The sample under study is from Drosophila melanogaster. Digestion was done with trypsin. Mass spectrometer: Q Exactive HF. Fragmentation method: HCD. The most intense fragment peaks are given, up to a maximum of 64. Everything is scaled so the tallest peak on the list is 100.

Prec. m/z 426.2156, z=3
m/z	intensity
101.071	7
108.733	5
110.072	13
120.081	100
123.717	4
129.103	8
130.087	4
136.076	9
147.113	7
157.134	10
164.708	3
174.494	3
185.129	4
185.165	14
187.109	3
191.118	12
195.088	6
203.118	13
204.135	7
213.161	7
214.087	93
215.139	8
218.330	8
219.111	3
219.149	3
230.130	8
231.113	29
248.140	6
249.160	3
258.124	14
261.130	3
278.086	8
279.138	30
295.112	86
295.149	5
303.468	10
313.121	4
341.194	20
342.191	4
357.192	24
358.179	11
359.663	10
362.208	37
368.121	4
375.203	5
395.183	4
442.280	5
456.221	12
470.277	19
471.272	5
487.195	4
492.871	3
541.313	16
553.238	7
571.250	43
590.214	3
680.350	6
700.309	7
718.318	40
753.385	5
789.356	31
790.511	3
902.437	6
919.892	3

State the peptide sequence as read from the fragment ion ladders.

The 3+ precursor ion, m/z 426.2156, has neutral mass 1275.625 Da.

The y ladder begins at 19.018 (water plus a proton) and is read from the C-terminus:
y1 147.113: +128.095 = K
y2 204.135: +57.022 = G
y3 341.194: +137.059 = H
y4 456.221: +115.027 = D
y5 571.250: +115.029 = D
y6 718.318: +147.068 = F
y7 789.356: +71.038 = A
y8 902.437: +113.081 = L/I
The gap from the last y ion to the whole peptide (MH+) is 374.20, which corresponds to a gap (residues unknown)

So far the sequence reads [374.20]LAFDDHGK, with masses in place of the unread parts. Leu and Ile weigh the same, so both are written L.

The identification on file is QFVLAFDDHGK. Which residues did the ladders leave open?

- QFV: calculated 374.195, observed 374.20
Whole peptide: calculated 1275.625 Da, measured 1275.625.

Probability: 99%
Ions assigned:
mz,ion
147.113,y1
204.135,y2
341.194,y3
456.221,y4
571.250,y5
718.318,y6
359.663,y6^2+
789.356,y7
395.183,y7^2+
902.437,y8
375.203,b3
129.103,y1-18
130.087,y1-17
187.109,y2-17
553.238,y5-18
700.309,y6-18
258.124,b2-18
357.192,b3-18
358.179,b3-17
470.277,b4-18
541.313,b5-18
101.071,a1
248.140,a2
157.134,int LA-28
185.129,int LA
185.165,int VL-28
195.088,int HG
213.161,int VL
368.121,int DDH
110.072,immonium H
120.081,immonium F